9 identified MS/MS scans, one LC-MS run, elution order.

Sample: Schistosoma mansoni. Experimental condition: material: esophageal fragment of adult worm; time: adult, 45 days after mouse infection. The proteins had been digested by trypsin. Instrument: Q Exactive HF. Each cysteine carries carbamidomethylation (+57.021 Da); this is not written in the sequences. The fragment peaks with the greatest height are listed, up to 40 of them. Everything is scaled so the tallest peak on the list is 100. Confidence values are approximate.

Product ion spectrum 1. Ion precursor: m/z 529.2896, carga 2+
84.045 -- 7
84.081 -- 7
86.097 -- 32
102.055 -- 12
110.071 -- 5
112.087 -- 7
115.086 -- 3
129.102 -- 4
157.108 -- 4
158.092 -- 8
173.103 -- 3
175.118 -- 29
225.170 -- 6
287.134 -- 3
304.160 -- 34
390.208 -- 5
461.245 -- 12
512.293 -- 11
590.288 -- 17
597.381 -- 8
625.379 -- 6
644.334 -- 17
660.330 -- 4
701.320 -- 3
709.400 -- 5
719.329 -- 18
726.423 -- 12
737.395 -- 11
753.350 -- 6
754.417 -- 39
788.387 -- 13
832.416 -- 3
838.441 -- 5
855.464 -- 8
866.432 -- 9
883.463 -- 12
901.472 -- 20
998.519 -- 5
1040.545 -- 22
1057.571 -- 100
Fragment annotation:
175.118,y1
304.160,y2
660.330,y5
788.387,y6
901.472,y7
512.293,b4
625.379,b5
754.417,b6
883.463,b7
157.108,y1-H2O
158.092,y1-NH3
287.134,y2-NH3
737.395,b6-NH3
866.432,b7-NH3
597.381,a5
726.423,a6
855.464,a7
1057.571,parent
84.045,imm. E-H2O
86.097,imm. L/I
102.055,imm. E
112.087,imm. R-NH3
Peptide: RIQNLEER
Estimated confidence: confident, 99%
Protein: Coronin (A0A3Q0KCF9) | Residues: 507-514 | Order not fixed by the main ion series: none

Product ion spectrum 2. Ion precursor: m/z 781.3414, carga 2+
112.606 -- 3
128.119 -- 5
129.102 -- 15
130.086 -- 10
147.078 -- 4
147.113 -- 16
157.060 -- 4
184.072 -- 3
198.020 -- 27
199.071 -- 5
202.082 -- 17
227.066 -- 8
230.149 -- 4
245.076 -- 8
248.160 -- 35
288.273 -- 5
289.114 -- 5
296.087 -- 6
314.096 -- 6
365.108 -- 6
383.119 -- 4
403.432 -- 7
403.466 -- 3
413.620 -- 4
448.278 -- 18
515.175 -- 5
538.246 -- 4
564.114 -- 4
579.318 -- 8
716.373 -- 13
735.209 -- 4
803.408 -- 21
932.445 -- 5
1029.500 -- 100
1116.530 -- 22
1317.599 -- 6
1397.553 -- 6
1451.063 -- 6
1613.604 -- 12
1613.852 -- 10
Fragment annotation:
147.113,y1
248.160,y2
448.278,y4
579.318,y5
716.373,y6
803.408,y7
932.445,y8
1029.500,y9
1116.530,y10
1317.599,y12
245.076,b2
129.102,y1-H2O
130.086,y1-NH3
230.149,y2-H2O
227.066,b2-H2O
314.096,b3-H2O
515.175,b5-H2O
1397.553,b13-H2O
184.072,SN-H2O internal
202.082,SN internal
289.114,SNS internal
Peptide: EDSNSPESHMTVTK
Estimated confidence: confident, 99%
Protein: Putative heterogeneous nuclear ribonucleoprotein (A0A3Q0KG14) | Residues: 96-109 | Order not fixed by the main ion series: E1-D2, S3-N4, T11-V12

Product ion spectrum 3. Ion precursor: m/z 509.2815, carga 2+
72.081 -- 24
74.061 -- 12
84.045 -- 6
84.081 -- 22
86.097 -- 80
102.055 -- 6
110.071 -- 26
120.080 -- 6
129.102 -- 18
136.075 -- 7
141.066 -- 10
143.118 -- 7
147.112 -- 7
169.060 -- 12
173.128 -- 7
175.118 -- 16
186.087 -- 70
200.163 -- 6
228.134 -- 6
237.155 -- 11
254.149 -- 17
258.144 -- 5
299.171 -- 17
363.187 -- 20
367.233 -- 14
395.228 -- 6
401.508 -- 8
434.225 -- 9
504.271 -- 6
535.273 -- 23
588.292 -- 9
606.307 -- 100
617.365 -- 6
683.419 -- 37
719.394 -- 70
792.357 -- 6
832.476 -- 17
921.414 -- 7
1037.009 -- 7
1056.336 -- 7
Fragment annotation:
147.112,y1
363.187,y3
434.225,y4
535.273,y5
606.307,y6
719.394,y7
832.476,y8
186.087,b2
299.171,b3
129.102,y1-H2O
258.144,y2-H2O
588.292,y6-H2O
169.060,b2-NH3
395.228,b4-NH3
228.134,NL internal
74.061,imm. T
84.045,imm. E-H2O
84.081,imm. K-NH3
86.097,imm. L/I
102.055,imm. E
Peptide: ANLLATASEK
Estimated confidence: confident, 99%
Protein: Putative wipi-2 (A0A3Q0KPZ9) | Residues: 193-202 | Order not fixed by the main ion series: A1-N2, S8-E9

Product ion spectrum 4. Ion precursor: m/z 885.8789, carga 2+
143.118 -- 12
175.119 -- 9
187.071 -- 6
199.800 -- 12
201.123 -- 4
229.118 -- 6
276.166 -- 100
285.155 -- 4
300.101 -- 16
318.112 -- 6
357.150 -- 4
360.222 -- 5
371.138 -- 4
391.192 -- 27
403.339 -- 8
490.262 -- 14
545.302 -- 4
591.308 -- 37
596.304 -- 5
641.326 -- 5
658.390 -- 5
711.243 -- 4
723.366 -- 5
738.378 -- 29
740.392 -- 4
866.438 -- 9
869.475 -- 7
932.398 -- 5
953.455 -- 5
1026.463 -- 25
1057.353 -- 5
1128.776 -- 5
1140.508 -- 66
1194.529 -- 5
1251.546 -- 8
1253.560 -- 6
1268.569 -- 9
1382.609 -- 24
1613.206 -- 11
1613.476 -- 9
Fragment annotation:
175.119,y1
276.166,y2
391.192,y3
490.262,y4
591.308,y5
738.378,y6
866.438,y7
1026.463,y8
1140.508,y9
1268.569,y10
1382.609,y11
187.071,b2
318.112,b3
1251.546,y10-NH3
300.101,b3-H2O
371.138,b4-H2O
201.123,TV internal
357.150,NQN internal
Peptide: EGMANQNCQFTVDTR
Estimated confidence: confident, 99%
Order not fixed by the main ion series: E1-G2

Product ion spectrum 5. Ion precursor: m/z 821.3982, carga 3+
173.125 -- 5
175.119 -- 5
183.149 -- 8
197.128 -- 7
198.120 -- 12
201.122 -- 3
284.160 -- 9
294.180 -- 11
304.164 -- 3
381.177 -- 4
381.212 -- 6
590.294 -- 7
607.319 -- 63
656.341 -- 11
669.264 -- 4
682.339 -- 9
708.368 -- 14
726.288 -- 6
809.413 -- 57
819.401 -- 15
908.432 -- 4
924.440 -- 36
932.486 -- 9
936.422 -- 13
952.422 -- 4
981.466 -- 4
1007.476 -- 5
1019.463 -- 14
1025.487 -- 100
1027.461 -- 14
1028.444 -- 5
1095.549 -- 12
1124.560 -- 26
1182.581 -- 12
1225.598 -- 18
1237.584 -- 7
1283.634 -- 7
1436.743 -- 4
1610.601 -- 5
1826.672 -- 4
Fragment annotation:
175.119,y1
607.319,y5
304.164,y5++
708.368,y6
809.413,y7
924.440,y8
1025.487,y9
1124.560,y10
1225.598,y11
682.339,b7
1237.584,b12
590.294,y5-NH3
1007.476,y9-H2O
197.128,b2-H2O
284.160,b3-H2O
381.212,b4-H2O
952.422,b9-H2O
201.122,TV internal
381.177,PPGE internal
669.264,PPGECQ internal
Peptide: ITSPPGECQGPITVTDTTPFSTR
Estimated confidence: probable, 90%
Order not fixed by the main ion series: I1-E7, C8-I12, P19-T22
Likely interfering peptide: SGSQTSYIYFQSFK [z=2] - y2 294.180, y5 656.341, y6 819.401, y7 932.486, y8 1095.549, y9 1182.581, y10 1283.634

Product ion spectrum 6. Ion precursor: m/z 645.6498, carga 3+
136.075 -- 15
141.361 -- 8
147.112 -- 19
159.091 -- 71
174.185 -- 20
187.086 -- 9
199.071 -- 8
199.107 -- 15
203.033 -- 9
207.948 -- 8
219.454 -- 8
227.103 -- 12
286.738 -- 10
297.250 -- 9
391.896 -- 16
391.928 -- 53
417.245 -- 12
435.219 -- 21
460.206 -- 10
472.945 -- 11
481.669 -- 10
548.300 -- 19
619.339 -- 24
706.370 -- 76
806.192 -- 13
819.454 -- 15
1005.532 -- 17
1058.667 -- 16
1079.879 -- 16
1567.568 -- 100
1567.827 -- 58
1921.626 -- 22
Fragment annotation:
147.112,y1
435.219,y4
548.300,y5
619.339,y6
706.370,y7
819.454,y8
1005.532,y9
159.091,imm. W
Peptide: ANSESEQLAWLSALSNSK
Estimated confidence: probable, 90%
Order not fixed by the main ion series: A1-A9, S15-S17

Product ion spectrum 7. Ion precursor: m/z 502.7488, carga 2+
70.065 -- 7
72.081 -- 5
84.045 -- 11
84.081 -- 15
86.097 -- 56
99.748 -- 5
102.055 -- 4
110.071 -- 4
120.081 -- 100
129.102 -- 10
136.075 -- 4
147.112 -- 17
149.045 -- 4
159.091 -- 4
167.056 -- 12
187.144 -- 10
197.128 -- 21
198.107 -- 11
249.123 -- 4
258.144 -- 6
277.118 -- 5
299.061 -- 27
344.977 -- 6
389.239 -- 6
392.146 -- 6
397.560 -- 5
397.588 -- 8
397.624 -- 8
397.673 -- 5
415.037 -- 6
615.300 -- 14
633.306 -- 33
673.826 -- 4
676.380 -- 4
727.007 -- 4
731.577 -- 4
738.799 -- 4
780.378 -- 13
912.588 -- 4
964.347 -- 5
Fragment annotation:
147.112,y1
389.239,y3
633.306,y5
780.378,y6
129.102,y1-H2O
258.144,y2-H2O
615.300,y5-H2O
84.045,a1
197.128,a2
249.123,FE-CO internal
277.118,FE internal
392.146,FED internal
84.081,imm. K-NH3
86.097,imm. L/I
102.055,imm. E
120.081,imm. F
Peptide: (pyro)-QLFEDLEK
Estimated confidence: confident, 99%
Protein: Ndr family, putative (A0A3Q0KBB7) | Residues: 251-258 | Order not fixed by the main ion series: Q1-L2, E4-D5, L6-E7

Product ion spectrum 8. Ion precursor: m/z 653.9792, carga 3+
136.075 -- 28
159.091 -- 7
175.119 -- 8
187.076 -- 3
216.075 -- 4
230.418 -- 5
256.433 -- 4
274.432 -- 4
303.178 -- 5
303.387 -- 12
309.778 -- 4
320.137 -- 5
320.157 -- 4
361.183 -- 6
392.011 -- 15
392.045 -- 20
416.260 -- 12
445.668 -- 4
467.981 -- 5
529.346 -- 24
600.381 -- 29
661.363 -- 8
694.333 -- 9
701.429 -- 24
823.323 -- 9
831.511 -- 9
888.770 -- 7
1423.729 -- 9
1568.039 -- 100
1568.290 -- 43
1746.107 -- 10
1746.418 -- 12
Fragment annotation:
175.119,y1
303.178,y2
416.260,y3
529.346,y4
600.381,y5
701.429,y6
136.075,imm. Y
Peptide: SDGGFTYDTSDLTALLQR
Estimated confidence: probable, 90%
Protein: arginine--tRNA ligase (A0A3Q0KM63) | Residues: 181-198 | Order not fixed by the main ion series: S1-L12

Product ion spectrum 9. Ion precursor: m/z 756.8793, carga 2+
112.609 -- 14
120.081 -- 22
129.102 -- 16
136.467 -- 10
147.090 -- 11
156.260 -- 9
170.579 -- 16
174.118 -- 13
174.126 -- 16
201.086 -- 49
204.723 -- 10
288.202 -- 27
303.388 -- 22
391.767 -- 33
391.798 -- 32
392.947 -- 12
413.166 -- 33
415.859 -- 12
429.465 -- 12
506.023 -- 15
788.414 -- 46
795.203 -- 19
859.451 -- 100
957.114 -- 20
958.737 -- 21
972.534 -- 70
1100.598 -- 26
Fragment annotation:
288.202,y2
788.414,y6
859.451,y7
972.534,y8
1100.598,y9
413.166,b4
201.086,AE internal
Peptide: (pyro)-QTAEQLAEELELR
Estimated confidence: probable, 90%
Order not fixed by the main ion series: Q1-E4, E8-E11, L12-R13